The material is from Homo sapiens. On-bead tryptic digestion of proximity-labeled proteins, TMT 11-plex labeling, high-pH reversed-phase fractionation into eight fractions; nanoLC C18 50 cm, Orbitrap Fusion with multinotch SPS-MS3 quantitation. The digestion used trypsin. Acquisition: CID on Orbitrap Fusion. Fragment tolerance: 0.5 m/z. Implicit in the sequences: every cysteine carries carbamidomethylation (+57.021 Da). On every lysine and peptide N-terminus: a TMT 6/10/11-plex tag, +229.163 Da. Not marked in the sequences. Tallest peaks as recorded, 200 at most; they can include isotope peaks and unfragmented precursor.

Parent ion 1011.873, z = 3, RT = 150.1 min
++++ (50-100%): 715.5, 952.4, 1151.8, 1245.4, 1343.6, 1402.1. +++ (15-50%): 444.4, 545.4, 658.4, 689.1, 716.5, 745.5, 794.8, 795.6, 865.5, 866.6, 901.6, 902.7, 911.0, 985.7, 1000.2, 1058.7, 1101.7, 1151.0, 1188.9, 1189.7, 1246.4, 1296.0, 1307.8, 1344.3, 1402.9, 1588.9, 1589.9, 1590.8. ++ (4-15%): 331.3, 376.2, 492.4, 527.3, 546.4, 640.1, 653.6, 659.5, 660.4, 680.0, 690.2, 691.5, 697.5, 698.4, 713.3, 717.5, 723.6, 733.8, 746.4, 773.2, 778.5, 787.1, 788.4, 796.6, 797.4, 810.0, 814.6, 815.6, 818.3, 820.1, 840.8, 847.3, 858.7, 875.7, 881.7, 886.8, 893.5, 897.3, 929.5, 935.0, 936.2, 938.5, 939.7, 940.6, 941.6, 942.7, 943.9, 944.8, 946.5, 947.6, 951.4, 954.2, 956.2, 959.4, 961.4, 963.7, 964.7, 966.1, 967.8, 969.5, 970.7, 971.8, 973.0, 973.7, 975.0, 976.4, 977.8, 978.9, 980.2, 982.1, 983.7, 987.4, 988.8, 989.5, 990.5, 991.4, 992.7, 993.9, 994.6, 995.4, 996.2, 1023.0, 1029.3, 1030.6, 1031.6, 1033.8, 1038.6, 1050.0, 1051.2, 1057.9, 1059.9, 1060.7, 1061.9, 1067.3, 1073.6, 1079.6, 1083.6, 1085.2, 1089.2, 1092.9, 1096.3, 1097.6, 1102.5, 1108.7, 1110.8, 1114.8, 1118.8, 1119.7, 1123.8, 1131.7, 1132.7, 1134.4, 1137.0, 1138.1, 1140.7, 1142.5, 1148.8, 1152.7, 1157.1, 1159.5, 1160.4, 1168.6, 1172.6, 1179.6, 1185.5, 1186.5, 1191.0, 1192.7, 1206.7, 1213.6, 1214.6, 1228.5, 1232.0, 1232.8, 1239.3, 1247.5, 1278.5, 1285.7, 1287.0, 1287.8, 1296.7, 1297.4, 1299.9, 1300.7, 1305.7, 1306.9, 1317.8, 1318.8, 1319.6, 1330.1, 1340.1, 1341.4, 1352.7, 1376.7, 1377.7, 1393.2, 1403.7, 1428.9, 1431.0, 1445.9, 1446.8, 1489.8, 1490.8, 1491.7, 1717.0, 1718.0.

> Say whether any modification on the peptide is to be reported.
None.

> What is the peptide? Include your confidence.
VYQASSPDEVALVQWTESVGLTLVGR
Match probability: 0.99
Could also be: none

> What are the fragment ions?
1402.1 b24++; 715.5 y7; 952.4 b15++; 1245.4 b21++; 1151.0 b19-H2O++; 1588.9 b13; 1188.9 b20++; 1589.9 b13 M+1; 545.4 y5; 745.5 b12++; 658.4 y6; 1296.0 b22++; 716.5 y7 M+1; 865.5 b6; 901.6 y9; 444.4 y4; 1101.7 b18-H2O++; 1489.8 b12; 1067.3 b17++; 814.6 y8; 1131.7 y11; 1160.4 b19++; 1305.7 b10; 1490.8 b12 M+1; 659.5 y6 M+1; 1317.8 y12; 1445.9 y13; 691.5 b4; 815.6 y8 M+1; 546.4 y5 M+1; 1110.8 b18++; 1132.7 y11 M+1; 1717.0 b14; 1179.6 b20-H2O++; 1030.6 y10; 1318.8 y12 M+1; 1446.8 y13 M+1; 697.5 y7-H2O; 331.3 y3; 1376.7 b11; 778.5 b5; 1718.0 b14 M+1; 1377.7 b11 M+1; 1206.7 b9; 1085.2 y20++; 492.4 b2